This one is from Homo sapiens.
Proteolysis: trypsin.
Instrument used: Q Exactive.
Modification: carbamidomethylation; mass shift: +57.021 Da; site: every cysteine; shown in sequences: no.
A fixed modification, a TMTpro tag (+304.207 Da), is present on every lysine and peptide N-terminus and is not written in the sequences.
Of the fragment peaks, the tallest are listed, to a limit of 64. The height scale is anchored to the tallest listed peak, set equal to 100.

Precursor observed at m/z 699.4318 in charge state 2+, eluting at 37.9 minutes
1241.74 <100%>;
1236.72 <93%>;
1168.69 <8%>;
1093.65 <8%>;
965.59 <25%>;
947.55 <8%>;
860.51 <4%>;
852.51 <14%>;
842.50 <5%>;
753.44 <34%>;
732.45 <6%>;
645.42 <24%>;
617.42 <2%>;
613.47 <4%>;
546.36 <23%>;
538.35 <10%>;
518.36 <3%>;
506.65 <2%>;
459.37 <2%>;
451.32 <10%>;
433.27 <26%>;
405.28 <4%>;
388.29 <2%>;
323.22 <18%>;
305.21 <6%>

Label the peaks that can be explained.
* 451.32 = y1+
* 538.35 = y2+
* 753.44 = y4+
* 852.51 = y5+
* 965.59 = y6+
* 433.27 = b1+
* 546.36 = b2+
* 645.42 = b3+
* 732.45 = b4+
* 860.51 = b5+
* 947.55 = b6+
* 842.50 = b5-H2O+
* 405.28 = a1+
* 518.36 = a2+
* 617.42 = a3+
* 305.21 = cleaved tag

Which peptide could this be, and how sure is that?
QLVSQSK
P(correct): 99%

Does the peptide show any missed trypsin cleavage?
There are none.